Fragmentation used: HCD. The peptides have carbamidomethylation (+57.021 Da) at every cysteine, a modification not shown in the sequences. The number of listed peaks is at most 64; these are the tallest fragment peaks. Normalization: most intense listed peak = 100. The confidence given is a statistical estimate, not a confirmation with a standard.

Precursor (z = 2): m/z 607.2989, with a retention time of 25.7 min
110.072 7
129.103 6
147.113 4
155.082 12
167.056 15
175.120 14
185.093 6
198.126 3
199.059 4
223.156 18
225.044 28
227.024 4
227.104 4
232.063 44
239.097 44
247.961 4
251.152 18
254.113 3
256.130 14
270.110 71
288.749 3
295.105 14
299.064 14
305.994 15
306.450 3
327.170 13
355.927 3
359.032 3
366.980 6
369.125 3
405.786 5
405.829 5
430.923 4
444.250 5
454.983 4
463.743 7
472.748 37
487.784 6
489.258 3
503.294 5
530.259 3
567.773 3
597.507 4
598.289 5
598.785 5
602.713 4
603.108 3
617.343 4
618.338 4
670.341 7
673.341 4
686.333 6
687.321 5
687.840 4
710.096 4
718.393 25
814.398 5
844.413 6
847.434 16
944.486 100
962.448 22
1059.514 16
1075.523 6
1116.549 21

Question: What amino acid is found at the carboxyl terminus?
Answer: Arginine (R).

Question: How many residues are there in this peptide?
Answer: 11 amino acid residues.

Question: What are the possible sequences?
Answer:
- PGDPETNNTIR (99%)

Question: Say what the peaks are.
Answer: 175.120 y1 | 503.294 y4 | 617.343 y5 | 718.393 y6 | 847.434 y7 | 944.486 y8 | 472.748 y8^2+ | 1059.514 y9 | 530.259 y9^2+ | 1116.549 y10 | 155.082 b2 | 270.110 b3 | 463.743 y8-H2O^2+ | 598.289 parent-H2O^2+ | 598.785 parent-NH3^2+ | 227.104 int PE